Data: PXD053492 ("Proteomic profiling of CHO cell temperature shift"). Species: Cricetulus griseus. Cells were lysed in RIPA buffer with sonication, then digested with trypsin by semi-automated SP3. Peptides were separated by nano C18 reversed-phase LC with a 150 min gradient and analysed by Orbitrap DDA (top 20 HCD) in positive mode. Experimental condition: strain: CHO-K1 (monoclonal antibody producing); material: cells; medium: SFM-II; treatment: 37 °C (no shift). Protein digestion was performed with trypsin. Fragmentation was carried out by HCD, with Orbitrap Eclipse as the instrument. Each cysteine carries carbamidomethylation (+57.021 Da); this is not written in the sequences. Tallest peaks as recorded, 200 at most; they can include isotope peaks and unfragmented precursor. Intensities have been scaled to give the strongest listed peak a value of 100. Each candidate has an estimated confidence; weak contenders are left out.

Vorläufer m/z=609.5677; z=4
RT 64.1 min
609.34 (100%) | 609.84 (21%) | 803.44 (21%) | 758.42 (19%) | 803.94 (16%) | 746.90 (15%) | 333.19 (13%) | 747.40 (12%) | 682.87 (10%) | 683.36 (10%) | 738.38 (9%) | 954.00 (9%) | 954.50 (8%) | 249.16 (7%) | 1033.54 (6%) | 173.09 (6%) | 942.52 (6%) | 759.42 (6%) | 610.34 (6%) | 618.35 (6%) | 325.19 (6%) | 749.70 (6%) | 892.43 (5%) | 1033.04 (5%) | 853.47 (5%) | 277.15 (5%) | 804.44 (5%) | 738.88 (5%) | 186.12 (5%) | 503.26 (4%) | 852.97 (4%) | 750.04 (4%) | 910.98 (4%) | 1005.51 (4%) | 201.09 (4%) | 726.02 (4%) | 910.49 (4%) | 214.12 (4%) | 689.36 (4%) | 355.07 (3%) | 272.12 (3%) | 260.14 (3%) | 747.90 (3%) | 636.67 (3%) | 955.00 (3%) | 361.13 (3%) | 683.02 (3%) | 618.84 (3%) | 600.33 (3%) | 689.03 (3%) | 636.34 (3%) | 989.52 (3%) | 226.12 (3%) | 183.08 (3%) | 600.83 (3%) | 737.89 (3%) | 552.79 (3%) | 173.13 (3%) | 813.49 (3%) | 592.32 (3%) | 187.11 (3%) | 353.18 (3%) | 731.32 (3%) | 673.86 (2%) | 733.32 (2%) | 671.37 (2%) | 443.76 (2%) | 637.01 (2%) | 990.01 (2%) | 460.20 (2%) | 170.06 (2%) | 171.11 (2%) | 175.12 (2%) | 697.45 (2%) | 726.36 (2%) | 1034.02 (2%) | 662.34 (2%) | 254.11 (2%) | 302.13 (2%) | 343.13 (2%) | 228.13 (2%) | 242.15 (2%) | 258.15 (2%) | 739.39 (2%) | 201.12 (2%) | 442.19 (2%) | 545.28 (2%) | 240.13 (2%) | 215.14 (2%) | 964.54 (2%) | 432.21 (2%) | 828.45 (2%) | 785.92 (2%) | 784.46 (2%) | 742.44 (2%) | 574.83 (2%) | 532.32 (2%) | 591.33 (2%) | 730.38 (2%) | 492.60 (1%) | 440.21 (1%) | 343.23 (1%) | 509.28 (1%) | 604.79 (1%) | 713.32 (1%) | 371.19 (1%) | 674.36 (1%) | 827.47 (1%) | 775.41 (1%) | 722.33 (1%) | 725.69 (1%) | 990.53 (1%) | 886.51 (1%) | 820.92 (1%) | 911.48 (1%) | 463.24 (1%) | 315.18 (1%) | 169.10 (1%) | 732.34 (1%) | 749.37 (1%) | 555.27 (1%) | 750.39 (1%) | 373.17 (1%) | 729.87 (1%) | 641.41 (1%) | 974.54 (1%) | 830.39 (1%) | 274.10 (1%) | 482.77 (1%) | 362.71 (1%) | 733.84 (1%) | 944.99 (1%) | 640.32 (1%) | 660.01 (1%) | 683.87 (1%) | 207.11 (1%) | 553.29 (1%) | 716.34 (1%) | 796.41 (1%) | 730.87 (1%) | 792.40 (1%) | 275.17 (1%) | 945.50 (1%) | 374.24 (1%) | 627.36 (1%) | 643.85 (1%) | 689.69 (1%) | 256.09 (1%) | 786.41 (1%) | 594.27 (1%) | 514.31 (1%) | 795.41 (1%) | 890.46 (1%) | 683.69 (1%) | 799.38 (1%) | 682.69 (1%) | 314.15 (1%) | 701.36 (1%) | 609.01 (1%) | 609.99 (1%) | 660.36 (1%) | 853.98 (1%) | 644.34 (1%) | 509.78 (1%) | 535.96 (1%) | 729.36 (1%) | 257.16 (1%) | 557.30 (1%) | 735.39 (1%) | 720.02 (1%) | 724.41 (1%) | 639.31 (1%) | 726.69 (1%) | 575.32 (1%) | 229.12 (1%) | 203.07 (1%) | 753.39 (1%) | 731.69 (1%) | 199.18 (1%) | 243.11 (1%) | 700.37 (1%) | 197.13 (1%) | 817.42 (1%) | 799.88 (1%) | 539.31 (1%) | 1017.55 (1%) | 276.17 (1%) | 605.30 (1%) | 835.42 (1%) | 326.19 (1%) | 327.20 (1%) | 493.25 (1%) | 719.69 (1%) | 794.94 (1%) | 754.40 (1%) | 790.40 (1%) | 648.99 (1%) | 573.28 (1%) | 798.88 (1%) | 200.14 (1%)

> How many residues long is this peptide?
Residue count: 23.

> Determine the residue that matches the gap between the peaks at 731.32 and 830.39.
Peak-to-peak difference 99.07; matches valine (V), residue mass 99.07.

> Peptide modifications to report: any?
No.

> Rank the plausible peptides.
EAAVSASDVLQESAIHRPAEVQK 0.99

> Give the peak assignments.
internal PA 169.10; internal AV 171.11; a2 173.09; b2-H2O 183.08; internal VS 187.11; internal VQ-CO 200.14; b2 201.09; internal EV-CO 201.12; internal SD 203.07; internal VQ 228.13; internal EV 229.12; internal LQ 242.15; b3-H2O 254.11; internal ASD-H2O 256.09; y2-H2O 257.16; y2-NH3 258.15; b3 272.12; internal ASD 274.10; y2 275.17; internal SDV 302.13; b4-H2O 353.18; internal SASD 361.13; b4 371.19; internal ASDV 373.17; y3 374.24; b5-H2O 440.21; y8++ 482.77; y14+++ 535.96; y9++ 539.31; y10++ 574.83; y11++ 618.35; y11++ isotope 618.84; y17+++ 636.34; y17+++ isotope 636.67; y17+++ 2nd isotope 637.01; y18+++ 660.01; y6 671.37; y12-H2O++ 673.86; y12-H2O++ isotope 674.36; y12++ 682.87; y19+++ 689.03; y19+++ isotope 689.36; y19+++ 2nd isotope 689.69; b8 731.32; y13-H2O++ 737.89; y13-NH3++ 738.38; y13-NH3++ isotope 738.88; y13-NH3++ 2nd isotope 739.39; y13++ 746.90; y13++ isotope 747.40; y13++ 2nd isotope 747.90; y14-NH3++ 794.94; y14++ 803.44; y14++ isotope 803.94; y14++ 2nd isotope 804.44; y7 827.47; b9 830.39; y15++ 852.97; y15++ isotope 853.47; y15++ 2nd isotope 853.98; y16++ 910.49; y16++ isotope 910.98; y16++ 2nd isotope 911.48; y17-H2O++ 944.99; y17++ 954.00; y17++ isotope 954.50; y17++ 2nd isotope 955.00; y8 964.54; y18++ 989.52; y19++ 1033.04; y19++ isotope 1033.54
Further peaks fit a co-eluting peptide: NVIGLQM[Oxidation]GTNR, 2+, precursor 609.82. Ions: y1 175.12; b2 214.12; b3 327.20; y5 594.27; y8 892.43; y9 1005.51